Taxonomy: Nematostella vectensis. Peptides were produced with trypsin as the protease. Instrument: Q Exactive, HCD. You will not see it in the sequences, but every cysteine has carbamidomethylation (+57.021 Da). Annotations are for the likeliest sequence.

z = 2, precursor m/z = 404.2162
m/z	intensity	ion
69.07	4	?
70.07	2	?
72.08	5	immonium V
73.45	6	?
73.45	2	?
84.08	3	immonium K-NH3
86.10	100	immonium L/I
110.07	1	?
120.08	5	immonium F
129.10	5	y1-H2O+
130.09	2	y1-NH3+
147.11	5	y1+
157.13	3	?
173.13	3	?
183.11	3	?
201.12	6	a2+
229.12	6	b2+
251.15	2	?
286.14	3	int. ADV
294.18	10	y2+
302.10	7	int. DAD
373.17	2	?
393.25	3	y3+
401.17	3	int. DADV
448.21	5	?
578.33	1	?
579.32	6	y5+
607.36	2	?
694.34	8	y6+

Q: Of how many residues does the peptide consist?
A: Residue count: 7.

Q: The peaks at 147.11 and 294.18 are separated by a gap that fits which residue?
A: Delta = 147.07; match: phenylalanine (F) (residue mass 147.07).

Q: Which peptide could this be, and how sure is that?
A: IDADVFK
Confidence: high, 99%

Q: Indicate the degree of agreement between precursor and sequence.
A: Calculated m/z: 404.2160; error: +0.5 ppm.